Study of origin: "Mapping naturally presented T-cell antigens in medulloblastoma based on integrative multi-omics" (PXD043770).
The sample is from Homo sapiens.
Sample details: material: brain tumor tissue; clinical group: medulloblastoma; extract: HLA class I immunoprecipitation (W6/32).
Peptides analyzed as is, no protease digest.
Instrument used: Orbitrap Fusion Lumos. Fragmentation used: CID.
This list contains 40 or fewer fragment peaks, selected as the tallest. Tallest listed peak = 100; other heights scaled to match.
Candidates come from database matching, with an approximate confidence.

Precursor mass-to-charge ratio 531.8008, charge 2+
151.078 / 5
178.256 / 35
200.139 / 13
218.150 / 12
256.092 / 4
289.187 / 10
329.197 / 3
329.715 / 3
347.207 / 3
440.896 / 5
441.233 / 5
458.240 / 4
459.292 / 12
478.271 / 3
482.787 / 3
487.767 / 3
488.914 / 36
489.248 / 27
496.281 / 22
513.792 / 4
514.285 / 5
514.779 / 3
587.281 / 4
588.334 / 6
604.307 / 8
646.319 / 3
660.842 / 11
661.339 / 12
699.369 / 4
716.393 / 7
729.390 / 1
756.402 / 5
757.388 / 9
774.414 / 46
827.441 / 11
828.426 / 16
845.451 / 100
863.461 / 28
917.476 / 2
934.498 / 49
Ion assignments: y2 +KA (218.15), y3 +A (289.19), y5 +GI (459.29), y6 +E (588.33), y7 +Q (716.39), y8 +F (863.46), y9 +A (934.50), b2 +KA (200.14), b3 +F (347.21), b5 +QE (604.31), b7 +GI (774.41), b8 +A (845.45), y7-NH3 (699.37), y9-NH3 (917.48), b3-H2O (329.20), b4-NH3 (458.24), b5-NH3 (587.28), b7-H2O (756.40), b7-NH3 (757.39), b8-H2O (827.44), b8-NH3 (828.43), b9-H2O 2+ (478.27)
Match: KAFQEGIAKA (prob. 99%)
Molecular formula: C48H79N13O14
Theoretical neutral mass: 1061.5869 Da
Mass error: +0.1 ppm
Intensity explained: 65%
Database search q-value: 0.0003
From protein: Tyrosine-protein kinase BAZ1B (BAZ1B, Q9UIG0)
Location: 885-894
Species: Homo sapiens
Stretches of unproven order: G6-I7, K9-A10